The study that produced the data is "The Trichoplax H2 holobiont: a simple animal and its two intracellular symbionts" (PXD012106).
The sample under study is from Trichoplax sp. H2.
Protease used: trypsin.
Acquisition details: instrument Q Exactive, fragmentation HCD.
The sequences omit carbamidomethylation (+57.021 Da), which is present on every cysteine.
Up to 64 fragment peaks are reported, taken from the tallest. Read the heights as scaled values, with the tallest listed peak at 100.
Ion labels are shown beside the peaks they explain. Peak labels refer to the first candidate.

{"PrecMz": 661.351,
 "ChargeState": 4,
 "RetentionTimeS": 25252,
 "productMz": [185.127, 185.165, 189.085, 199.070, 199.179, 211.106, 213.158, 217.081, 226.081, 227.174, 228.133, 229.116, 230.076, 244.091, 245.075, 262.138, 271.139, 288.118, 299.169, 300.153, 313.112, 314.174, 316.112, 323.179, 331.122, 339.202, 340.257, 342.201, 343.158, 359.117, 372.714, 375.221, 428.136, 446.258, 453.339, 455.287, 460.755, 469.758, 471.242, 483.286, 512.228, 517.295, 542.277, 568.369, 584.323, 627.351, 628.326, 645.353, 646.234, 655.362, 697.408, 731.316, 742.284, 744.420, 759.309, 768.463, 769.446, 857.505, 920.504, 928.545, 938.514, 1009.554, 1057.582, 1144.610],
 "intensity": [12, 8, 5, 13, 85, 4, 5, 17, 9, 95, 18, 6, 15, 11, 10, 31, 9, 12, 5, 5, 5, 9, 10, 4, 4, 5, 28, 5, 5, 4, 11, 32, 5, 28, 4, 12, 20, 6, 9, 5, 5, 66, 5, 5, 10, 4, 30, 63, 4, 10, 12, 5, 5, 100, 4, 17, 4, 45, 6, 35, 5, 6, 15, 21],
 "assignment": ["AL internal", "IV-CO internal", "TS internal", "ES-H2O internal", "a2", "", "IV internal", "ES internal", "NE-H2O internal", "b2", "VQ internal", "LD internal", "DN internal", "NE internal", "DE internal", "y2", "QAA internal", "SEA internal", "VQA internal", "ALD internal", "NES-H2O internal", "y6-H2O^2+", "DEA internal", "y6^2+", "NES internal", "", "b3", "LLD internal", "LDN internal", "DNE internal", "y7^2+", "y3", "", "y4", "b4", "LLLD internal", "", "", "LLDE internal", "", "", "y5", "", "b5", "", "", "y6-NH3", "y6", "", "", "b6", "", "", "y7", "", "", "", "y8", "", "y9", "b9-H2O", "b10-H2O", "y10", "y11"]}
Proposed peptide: ILLLDEATSALDNESEAIVQAALDK
Assignment confidence: near certain, 99%
Mods: none | Molecular formula: C114H192N28O43 | Share of listed intensity explained: 88% | Backbone bonds with an ion: 15 of 24 | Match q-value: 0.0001 | Precursor neutral mass: 2641.375 Da